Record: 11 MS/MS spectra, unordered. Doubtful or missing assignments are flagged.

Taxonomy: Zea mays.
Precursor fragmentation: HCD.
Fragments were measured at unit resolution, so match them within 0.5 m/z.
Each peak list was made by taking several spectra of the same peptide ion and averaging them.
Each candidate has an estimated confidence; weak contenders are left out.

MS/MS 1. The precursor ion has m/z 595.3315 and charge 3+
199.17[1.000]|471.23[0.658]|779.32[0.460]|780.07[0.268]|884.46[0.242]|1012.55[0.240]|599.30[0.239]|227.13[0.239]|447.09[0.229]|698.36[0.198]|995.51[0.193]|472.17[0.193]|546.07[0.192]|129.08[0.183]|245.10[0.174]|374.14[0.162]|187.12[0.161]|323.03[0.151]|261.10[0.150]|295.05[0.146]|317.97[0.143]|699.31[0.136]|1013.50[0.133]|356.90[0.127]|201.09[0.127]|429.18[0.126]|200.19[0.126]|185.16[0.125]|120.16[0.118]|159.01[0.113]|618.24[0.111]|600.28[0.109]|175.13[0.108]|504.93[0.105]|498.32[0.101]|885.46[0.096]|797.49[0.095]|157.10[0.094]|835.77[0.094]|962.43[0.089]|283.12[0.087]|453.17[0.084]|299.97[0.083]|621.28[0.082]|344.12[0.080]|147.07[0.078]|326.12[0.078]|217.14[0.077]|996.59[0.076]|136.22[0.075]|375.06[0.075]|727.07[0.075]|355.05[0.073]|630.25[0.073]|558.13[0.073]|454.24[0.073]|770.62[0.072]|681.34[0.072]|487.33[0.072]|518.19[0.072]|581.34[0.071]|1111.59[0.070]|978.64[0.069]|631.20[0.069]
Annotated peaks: 147.07 [y1]; 261.10 [y2]; 374.14 [y3]; 471.23 [y4]; 599.30 [y5]; 698.36 [y6]; 797.49 [y7]; 884.46 [y8]; 1012.55 [y9]; 1111.59 [y10]; 621.28 [y11 2+]; 779.32 [y14 2+]; 835.77 [y15 2+]; 227.13 [b2]; 429.18 [b4]; 129.08 [y1-H2O]; 453.17 [y4-H2O]; 581.34 [y5-H2O]; 681.34 [y6-NH3]; 995.51 [y9-NH3]; 199.17 [a2]; 472.17 [y4 iso1]; 600.28 [y5 iso1]; 885.46 [y8 iso1]; 996.59 [y9-NH3 iso1]; 1013.50 [y9 iso1]
ID: LIN[Deamidated]SDEVQSVVKPINK [favoured]; LINSDEVQ[Deamidated]SVVKPINK [outside chance]
Too few site-determining ions to place the modification firmly.

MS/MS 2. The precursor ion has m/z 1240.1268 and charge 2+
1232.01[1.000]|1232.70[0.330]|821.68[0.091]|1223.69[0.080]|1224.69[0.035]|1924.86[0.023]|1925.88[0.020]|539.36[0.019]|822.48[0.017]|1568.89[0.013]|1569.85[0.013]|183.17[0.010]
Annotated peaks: 1223.69 [y10]; 1568.89 [b14-NH3]; 1924.86 [b17-NH3]; 821.68 [y13 2+ or b8-NH3]; 1232.01 [precursor-NH3 2+]; 1224.69 [y10 iso1]; 1569.85 [b14-NH3 iso1]; 1925.88 [b17-NH3 iso1]
ID: QGIPLITDRFDSLEQLDEFSR [uncertain]

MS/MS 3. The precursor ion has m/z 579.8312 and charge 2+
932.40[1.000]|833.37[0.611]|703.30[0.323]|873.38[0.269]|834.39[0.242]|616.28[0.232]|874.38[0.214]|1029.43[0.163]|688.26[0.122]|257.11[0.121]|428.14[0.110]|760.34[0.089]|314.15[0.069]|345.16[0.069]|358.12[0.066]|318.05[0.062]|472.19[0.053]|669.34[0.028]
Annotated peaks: 833.37 [y8]; 932.40 [y9]; 257.11 [y2-H2O]; 834.39 [y8 iso1]
ID: LIVMSPSGVQK [uncertain]

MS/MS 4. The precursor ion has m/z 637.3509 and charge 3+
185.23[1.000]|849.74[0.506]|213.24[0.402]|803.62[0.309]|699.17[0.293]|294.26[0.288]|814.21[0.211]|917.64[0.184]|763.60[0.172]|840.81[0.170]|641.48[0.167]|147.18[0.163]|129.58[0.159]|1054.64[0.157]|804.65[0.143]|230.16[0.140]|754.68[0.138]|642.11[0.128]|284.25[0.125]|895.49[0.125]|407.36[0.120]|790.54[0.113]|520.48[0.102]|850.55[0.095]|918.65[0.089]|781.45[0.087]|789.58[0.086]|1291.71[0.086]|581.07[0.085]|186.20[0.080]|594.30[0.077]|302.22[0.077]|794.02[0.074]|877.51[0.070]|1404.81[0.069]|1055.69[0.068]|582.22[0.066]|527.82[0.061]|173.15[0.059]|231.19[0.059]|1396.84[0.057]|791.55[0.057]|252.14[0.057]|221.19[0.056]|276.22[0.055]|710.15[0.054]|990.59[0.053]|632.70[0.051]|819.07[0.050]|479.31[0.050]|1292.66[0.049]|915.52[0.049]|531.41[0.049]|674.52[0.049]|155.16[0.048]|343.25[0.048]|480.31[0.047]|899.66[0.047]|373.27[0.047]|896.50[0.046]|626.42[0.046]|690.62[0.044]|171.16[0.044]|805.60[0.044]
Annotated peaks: 147.18 [y1]; 294.26 [y2]; 407.36 [y3]; 520.48 [y4]; 803.62 [y7]; 917.64 [y8]; 1054.64 [y9]; 527.82 [y9 2+]; 641.48 [y12 2+]; 1396.84 [y13]; 699.17 [y13 2+]; 763.60 [y14 2+]; 814.21 [y15 2+]; 849.74 [y16 2+]; 213.24 [b2]; 284.25 [b3]; 1291.71 [b13]; 276.22 [y2-H2O]; 754.68 [y14-H2O 2+]; 185.23 [a2]; 804.65 [y7 iso1]; 918.65 [y8 iso1]; 1055.69 [y9 iso1]; 1292.66 [b13 iso1]
ID: LVATEN[Deamidated]GGLHNPSVLLFK [secure]

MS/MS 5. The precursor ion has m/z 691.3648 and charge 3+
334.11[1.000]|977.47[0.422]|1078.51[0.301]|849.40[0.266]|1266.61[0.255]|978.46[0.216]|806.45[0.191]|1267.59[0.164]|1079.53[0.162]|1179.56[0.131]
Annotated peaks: 977.47 [y9]; 1078.51 [y10]; 1179.56 [y11]; 1266.61 [y12]; 334.11 [b3]; 806.45 [b7]; 978.46 [y9 iso1]; 1079.53 [y10 iso1]; 1267.59 [y12 iso1]
ID: LGYLPYVSTTEETAISSLK [probable]

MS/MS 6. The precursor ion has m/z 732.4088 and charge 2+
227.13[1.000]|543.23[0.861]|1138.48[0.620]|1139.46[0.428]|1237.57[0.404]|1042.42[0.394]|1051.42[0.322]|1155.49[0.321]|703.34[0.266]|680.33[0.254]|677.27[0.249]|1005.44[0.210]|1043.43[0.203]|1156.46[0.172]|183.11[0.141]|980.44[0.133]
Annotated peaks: 543.23 [y5]; 680.33 [y6]; 1051.42 [y9]; 1138.48 [y10]; 1237.57 [y11]; 227.13 [b2]; 1139.46 [y10 iso1]
ID: LLVSEELHPLGEK [probable]

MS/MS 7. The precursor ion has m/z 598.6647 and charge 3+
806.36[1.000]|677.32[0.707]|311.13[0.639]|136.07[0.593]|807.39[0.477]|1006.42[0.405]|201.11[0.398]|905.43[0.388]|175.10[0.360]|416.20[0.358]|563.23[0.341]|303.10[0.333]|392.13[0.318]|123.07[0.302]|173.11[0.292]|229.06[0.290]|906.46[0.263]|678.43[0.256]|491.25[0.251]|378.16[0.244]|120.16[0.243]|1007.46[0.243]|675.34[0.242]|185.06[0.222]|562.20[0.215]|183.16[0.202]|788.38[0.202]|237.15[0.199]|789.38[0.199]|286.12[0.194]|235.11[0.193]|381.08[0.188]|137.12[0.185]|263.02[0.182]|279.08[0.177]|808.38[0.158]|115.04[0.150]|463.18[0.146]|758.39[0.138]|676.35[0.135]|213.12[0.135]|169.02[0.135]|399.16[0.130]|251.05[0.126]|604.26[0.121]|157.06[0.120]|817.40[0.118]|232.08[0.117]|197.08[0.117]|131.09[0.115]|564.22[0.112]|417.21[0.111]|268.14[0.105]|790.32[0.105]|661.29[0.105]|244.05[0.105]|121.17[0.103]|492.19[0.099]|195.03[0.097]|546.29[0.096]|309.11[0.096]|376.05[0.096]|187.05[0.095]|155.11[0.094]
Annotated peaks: 175.10 [y1]; 303.10 [y2]; 416.20 [y3]; 563.23 [y4]; 677.32 [y5]; 806.36 [y6]; 905.43 [y7]; 1006.42 [y8]; 229.06 [b2]; 392.13 [b3]; 491.25 [b4]; 604.26 [b5]; 675.34 [b6]; 788.38 [b7]; 157.06 [y1-H2O]; 286.12 [y2-NH3]; 399.16 [y3-NH3]; 546.29 [y4-NH3]; 201.11 [a2]; 463.18 [a4]; 120.16 [imm(F)]; 136.07 [imm(Y)]; 417.21 [y3 iso1]; 492.19 [b4 iso1]; 564.22 [y4 iso1]; 676.35 [b6 iso1]; 678.43 [y5 iso1]; 807.39 [y6 iso1]; 906.46 [y7 iso1]; 1007.46 [y8 iso1]
ID: LDYVLALTVENFLQR [secure]

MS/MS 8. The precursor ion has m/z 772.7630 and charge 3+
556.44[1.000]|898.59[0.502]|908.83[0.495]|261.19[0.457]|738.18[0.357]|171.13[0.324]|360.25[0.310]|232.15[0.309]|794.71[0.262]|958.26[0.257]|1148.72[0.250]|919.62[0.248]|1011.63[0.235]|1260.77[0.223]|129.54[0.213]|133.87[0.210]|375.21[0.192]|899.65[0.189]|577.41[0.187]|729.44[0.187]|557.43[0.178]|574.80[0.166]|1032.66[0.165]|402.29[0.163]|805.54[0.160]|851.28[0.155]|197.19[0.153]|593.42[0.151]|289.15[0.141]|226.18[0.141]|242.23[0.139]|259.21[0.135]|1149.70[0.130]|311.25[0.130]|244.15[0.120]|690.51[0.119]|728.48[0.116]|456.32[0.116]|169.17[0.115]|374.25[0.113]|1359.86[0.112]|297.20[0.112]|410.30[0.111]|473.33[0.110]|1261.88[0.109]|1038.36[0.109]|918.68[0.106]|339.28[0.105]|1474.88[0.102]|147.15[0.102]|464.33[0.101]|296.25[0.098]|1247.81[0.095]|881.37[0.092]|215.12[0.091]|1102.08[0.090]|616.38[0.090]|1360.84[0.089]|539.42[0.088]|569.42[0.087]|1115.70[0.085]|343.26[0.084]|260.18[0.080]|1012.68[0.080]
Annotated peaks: 147.15 [y1]; 261.19 [y2]; 360.25 [y3]; 556.44 [y5]; 728.48 [y7]; 898.59 [y9]; 1011.63 [y10]; 1148.72 [y11]; 574.80 [y11 2+]; 1247.81 [y12]; 1474.88 [y15]; 738.18 [y15 2+]; 794.71 [y16 2+]; 851.28 [y17 2+]; 908.83 [y18 2+]; 958.26 [y19 2+]; 1038.36 [y20 2+]; 1102.08 [y22 2+]; 171.13 [b2]; 242.23 [b3]; 402.29 [b4]; 616.38 [b6]; 729.44 [b7]; 881.37 [b18 2+]; 244.15 [y2-NH3]; 343.26 [y3-NH3]; 539.42 [y5-NH3]; 374.25 [a4]; 473.33 [a5 or y14 3+]; 557.43 [y5 iso1]; 899.65 [y9 iso1]; 1012.68 [y10 iso1]; 1149.70 [y11 iso1]
ID: LGAC[Carbamidomethyl]VDLLGGLVHIGLGDPVVNK [secure]

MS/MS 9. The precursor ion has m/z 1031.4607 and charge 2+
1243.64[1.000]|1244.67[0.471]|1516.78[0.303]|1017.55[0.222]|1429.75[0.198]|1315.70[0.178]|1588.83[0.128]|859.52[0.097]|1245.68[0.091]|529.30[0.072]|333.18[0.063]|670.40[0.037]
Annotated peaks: 859.52 [y8]; 1017.55 [y10]; 1243.64 [y12]; 1429.75 [y14]; 1516.78 [y15]; 333.18 [b3]; 529.30 [b6-NH3]; 1315.70 [b14-NH3]; 1244.67 [y12 iso1]
ID: MNSAAASDAPEGTELGPNSSR [probable]

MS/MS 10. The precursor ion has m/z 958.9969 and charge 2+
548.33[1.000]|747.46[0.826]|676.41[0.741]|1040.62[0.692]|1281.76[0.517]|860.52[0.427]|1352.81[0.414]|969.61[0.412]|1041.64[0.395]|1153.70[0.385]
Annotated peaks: 969.61 [y9]; 1040.62 [y10]; 1153.70 [y11]; 1281.76 [y13]; 1352.81 [y14]; 548.33 [b5-NH3]; 676.41 [b7-NH3]; 747.46 [b8-NH3]; 860.52 [b9-NH3]; 1041.64 [y10 iso1]
ID: QHLGEAGAIAAGAFALYEK [probable]

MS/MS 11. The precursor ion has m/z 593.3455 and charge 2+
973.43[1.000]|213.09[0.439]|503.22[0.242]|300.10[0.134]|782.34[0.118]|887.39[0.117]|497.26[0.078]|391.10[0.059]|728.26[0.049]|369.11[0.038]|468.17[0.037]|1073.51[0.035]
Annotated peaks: 503.22 [y5]; 973.43 [y10]; 213.09 [b2]; 300.10 [b3]; 782.34 [y8-NH3]; 391.10 [y8-H2O 2+]; 369.11 [b4-H2O]; 497.26 [b5-H2O]
ID: LVSSQPASGIVK [probable]